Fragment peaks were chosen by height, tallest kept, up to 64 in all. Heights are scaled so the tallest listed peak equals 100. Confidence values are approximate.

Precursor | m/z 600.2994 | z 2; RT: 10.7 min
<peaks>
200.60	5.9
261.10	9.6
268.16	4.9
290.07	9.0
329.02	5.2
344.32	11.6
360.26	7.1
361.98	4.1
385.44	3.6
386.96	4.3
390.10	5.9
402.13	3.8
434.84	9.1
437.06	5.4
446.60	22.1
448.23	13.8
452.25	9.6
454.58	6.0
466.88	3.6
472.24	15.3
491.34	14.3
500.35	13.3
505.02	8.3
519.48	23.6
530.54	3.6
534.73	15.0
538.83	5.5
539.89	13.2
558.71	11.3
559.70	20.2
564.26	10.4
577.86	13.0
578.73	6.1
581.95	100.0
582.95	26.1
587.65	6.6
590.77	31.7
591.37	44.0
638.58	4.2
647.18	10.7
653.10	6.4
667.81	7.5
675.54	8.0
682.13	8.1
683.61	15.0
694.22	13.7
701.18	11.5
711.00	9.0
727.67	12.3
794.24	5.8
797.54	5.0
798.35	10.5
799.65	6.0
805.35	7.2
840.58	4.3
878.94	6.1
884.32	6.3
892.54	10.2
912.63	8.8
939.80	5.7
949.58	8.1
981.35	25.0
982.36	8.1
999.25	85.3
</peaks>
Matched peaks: 999.25 is y_9, 591.37 is precursor-H2O++, 472.24 is b_5-NH3, 500.35 is y_9++, 798.35 is y_7, 261.10 is y_2, 912.63 is y_8, 360.26 is y_3, 402.13 is b_4
Putative peptide: TVSNSSTYVNK
Assignment confidence: 0.99
Formula: C50H82N14O20 | Calculated monoisotopic mass: 1198.5830 Da | Precursor error: +1.1 ppm | Intensity explained: 24% | Protein's organism: Trichococcus patagoniensis | Observed mass: 1198.584 Da

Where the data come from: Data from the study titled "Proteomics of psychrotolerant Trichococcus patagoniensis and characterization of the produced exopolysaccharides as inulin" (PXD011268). Sample from Trichococcus patagoniensis. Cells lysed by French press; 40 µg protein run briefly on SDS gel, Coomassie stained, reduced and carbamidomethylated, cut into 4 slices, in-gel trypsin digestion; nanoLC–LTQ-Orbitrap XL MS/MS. For digestion, trypsin was used. Spectra were acquired by CID fragmentation. Fragments were measured at unit resolution, so match them within 0.5 m/z.